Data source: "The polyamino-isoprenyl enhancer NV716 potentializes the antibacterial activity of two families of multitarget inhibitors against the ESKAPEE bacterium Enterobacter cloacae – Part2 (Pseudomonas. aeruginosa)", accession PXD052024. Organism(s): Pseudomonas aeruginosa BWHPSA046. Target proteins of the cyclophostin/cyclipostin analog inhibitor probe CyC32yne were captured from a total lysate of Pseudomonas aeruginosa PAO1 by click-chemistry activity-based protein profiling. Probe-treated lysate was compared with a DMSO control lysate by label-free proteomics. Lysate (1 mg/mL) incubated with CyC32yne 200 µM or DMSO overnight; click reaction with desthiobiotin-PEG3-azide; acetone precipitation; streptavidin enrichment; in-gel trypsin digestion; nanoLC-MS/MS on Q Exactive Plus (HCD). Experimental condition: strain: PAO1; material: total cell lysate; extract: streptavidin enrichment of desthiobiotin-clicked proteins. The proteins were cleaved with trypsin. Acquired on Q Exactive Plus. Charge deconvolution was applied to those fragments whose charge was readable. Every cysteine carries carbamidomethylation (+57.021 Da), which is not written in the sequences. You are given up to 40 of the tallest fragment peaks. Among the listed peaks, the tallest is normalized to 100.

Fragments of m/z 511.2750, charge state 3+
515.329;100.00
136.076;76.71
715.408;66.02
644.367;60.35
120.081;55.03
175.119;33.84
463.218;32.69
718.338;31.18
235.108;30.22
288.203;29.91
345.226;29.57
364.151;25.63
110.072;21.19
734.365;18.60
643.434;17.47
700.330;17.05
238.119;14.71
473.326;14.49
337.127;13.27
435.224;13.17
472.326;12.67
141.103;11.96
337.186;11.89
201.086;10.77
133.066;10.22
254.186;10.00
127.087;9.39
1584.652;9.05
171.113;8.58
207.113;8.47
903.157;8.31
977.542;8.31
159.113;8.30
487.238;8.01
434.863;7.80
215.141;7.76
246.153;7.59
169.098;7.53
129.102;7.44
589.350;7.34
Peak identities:
175.119	y1 +R
246.153	y2 +A
345.226	y3 +V
515.329	y5 +GI
644.367	y6 +E
715.408	y7 +A
235.108	b2 +YA
364.151	b3 +E
463.218	b4 +V
718.338	b7 +PAS
700.330	b7-H2O
207.113	a2
435.224	a4
141.103	int(PA-CO)
169.098	int(PA)
171.113	int(VA)
201.086	int(AE)
136.076	immonium Y
Top hit: YAEVPASVAEGIVAR
Assignment confidence: 0.99
Chemical formula: C68H110N18O22 | Calculated mass: 1530.8042 Da | Precursor mass error: -0.7 ppm | Bond coverage: 10 of 14 | Organism: Pseudomonas aeruginosa | Precursor neutral mass: 1530.803 Da